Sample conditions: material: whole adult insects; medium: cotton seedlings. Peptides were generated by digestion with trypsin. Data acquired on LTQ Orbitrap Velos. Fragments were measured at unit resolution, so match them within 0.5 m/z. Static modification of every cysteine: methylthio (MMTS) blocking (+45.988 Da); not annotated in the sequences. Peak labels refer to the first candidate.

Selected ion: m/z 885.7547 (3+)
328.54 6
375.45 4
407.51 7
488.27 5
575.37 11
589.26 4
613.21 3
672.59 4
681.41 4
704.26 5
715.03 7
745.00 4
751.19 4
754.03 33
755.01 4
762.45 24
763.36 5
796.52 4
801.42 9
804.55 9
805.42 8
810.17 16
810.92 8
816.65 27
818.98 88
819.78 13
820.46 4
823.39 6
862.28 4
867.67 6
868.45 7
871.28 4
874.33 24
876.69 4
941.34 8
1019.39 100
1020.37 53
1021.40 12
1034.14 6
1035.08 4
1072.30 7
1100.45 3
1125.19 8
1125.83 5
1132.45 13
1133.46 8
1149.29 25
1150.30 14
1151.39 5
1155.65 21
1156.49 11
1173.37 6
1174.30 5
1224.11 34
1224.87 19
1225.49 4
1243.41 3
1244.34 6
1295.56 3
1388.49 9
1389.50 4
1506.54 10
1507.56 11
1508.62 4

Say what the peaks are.
823.39: y7+, 1019.39: y9+, 1132.45: y10+, 1295.56: y11+, 1506.54: y13+, 754.03: y13++, 1155.65: y21++, 1224.11: y22++, 816.65: y22+++, 589.26: b6+, 704.26: b7+, 1149.29: b11+, 575.37: b11++, 762.45: b14++, 818.98: b15++, 1125.19: b21++, 1173.37: b22++, 1020.37: y9+ 13C, 1133.46: y10+ 13C, 1150.30: b11+ 13C, 1507.56: y13+ 13C

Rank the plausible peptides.
* AHHGADDKMADPNYIPVSLTDPYK, probability 0.99